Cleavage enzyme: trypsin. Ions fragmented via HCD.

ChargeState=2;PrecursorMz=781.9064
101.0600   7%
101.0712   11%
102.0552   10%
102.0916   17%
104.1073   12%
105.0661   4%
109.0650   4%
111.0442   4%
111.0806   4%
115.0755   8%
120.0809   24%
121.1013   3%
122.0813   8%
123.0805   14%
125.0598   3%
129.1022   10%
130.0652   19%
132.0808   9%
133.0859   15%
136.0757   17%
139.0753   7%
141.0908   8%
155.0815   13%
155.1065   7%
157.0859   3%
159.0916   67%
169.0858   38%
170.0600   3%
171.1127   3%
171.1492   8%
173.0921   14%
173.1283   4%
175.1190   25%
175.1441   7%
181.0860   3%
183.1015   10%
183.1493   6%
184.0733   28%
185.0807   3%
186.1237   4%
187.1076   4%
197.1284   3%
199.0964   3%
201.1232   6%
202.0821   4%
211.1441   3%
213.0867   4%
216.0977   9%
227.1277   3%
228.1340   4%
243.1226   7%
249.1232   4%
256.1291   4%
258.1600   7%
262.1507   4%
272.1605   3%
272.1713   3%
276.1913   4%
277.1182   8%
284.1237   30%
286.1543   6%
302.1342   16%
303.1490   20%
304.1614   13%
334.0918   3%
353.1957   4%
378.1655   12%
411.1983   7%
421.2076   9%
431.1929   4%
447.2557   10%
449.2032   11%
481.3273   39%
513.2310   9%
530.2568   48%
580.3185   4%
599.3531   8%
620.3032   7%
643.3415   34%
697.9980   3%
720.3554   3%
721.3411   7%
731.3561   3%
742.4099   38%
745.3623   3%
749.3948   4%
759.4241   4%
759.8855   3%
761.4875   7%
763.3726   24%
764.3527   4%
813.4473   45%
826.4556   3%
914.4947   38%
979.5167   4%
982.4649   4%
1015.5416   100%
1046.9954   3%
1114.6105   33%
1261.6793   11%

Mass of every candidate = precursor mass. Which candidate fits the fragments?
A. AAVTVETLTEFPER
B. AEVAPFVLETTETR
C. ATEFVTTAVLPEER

The peptide is ATEFVTTAVLPEER (C).

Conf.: 99%
Annotation: 1015.5416 y9; 530.2568 y4; 813.4473 y7; 742.4099 y6; 914.4947 y8; 643.3415 y5; 1114.6105 y10; 284.1237 b3-H2O; 175.1190 y1; 120.0809 imm. F; 302.1342 b3; 173.0921 b2; 304.1614 y2; 155.0815 b2-H2O; 378.1655 int(TEF); 1261.6793 y11; 449.2032 b4; 102.0552 imm. E; 513.2310 y4-NH3; 421.2076 a4; 277.1182 int(EF); 201.1232 int(VT); 183.1493 int(LP-CO); 286.1543 y2-H2O; 249.1232 int(EF-CO); 431.1929 b4-H2O; 173.1283 int(VT-CO); 211.1441 int(LP); 171.1127 int(AV); 272.1605 int(TAV)